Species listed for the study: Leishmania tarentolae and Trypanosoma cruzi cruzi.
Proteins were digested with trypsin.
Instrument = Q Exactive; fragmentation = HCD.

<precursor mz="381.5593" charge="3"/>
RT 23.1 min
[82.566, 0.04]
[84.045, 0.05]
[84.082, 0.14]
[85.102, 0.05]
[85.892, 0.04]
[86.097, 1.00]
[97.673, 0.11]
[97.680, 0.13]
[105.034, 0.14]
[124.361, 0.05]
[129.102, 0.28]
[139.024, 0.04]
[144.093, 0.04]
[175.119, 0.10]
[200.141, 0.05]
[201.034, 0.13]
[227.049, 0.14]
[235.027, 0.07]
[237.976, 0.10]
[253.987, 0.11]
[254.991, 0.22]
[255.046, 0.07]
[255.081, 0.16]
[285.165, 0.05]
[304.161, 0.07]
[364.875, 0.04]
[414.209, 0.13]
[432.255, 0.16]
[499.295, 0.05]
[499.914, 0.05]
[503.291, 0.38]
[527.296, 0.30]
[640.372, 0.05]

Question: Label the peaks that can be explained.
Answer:
86.097  immonium L/I
503.291  y4
527.296  b4
432.255  y3
84.082  immonium K-NH3
414.209  b3
175.119  y1
304.161  y2
499.295  y8-NH3^2+
84.045  immonium E-H2O
640.372  b5
200.141  int. AK
285.165  b2

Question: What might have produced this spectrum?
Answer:
1. QRELIAKER, 99%

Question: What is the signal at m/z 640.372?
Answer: m/z 640.372 is due to b5, that is, the first 5 residues (QRELI), charge 1+.

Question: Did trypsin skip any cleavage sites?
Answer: Yes: after R2 and K7 (2 in all).